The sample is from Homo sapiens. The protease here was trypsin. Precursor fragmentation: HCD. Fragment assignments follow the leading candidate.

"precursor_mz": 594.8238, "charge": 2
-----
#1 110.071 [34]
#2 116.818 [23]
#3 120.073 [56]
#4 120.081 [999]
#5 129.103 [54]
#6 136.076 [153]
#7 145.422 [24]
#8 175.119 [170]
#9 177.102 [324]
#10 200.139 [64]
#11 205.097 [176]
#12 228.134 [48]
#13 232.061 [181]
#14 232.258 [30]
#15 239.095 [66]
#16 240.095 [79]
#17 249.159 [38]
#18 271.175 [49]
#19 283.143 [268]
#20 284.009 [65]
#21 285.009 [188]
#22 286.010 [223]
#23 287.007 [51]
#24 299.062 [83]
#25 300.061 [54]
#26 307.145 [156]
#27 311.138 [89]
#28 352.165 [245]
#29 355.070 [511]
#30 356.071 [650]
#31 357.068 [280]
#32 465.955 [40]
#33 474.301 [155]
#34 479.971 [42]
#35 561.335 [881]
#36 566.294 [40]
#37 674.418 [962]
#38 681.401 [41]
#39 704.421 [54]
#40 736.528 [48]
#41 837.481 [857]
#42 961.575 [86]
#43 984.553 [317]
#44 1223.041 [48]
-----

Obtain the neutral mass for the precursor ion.
1187.633 Da, obtained as 2 × (m/z − 1.00728).

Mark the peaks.
175.119 [y1 +R], 474.301 [y4 +SVL], 561.335 [y5 +S], 674.418 [y6 +L], 837.481 [y7 +Y], 984.553 [y8 +F], 205.097 [b2 +GF], 352.165 [b3 +F], 271.175 [y2-NH3], 177.102 [a2], 283.143 [FY-CO internal], 311.138 [FY internal], 120.081 [F immonium], 136.076 [Y immonium]

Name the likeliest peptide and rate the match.
GFFYLSSVLR
Probability correct: 99%
Competing matches: nothing close

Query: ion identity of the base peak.
You are looking at F immonium at m/z 120.081, which corresponds to the immonium ion of phenylalanine.

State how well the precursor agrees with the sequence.
theoretical_mz=594.8242; error=-0.7 ppm.

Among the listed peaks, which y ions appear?
y1, y4, y5, y6, y7 and y8.

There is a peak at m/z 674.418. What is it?
m/z 674.418 = y6; the last 6 residues (LSSVLR), charge 1+.